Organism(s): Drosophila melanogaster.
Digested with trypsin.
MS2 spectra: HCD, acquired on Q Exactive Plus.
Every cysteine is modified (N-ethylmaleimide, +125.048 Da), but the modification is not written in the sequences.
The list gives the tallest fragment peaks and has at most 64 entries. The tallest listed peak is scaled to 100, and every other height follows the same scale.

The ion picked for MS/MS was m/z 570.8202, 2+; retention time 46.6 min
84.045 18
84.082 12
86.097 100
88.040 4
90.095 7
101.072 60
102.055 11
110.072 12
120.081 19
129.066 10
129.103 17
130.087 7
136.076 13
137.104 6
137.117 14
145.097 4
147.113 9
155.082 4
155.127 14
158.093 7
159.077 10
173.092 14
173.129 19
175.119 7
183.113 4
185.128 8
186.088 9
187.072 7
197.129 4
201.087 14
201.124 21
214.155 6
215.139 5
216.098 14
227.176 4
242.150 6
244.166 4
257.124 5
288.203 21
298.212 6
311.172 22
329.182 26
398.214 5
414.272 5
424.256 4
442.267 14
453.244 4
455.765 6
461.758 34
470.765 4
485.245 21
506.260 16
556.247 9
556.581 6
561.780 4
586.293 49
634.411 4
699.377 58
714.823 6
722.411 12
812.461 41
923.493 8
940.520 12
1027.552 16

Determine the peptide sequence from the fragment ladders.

For precursor m/z 570.8202 and charge 2+: neutral mass 1139.626 Da.

y series, reading in from the C-terminus, initial value water plus a proton (19.018):
y1 155.127: +136.109 = K(+8.01)
y3 398.214: +243.087 = a gap that could be D + Q, or E + N, or G + W
y4 485.245: +87.031 = S
y5 586.293: +101.048 = T
y6 699.377: +113.084 = L/I
y7 812.461: +113.084 = L/I
y8 940.520: +128.059 = Q
y9 1027.552: +87.032 = S
Last y -> MH+ (whole peptide): 113.08 = L/I

b ladder from the N-terminus, baseline proton = 1.007:
b2 201.124: +200.117 = a gap that could be L/I + S, or T + V
b3 329.182: +128.058 = Q
b4 442.267: +113.085 = L/I

So far the sequence reads LSQLLTS[243.087 Da]K[Label:13C(6)15N(2)], with masses in place of the unread parts. L = Leu or Ile.

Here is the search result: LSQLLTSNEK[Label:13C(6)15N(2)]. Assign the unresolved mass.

243.087 = NE (calculated 243.086)
Calculated mass 1139.628 Da; observed 1139.626 Da.

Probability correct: 99%
Peak labels:
* 155.127 = y1
* 398.214 = y3
* 485.245 = y4
* 586.293 = y5
* 699.377 = y6
* 812.461 = y7
* 940.520 = y8
* 470.765 = y8++
* 1027.552 = y9
* 201.124 = b2
* 329.182 = b3
* 442.267 = b4
* 137.117 = y1-H2O
* 923.493 = y8-NH3
* 461.758 = y8-H2O++
* 183.113 = b2-H2O
* 311.172 = b3-H2O
* 424.256 = b4-H2O
* 173.129 = a2
* 414.272 = a4
* 197.129 = int LT-H2O
* 214.155 = int QL-CO
* 215.139 = int LT
* 216.098 = int SQ
* 227.176 = int LL
* 242.150 = int QL
* 84.045 = Imm-E-H2O
* 86.097 = Imm-L/I
* 101.072 = Imm-Q
* 102.055 = Imm-E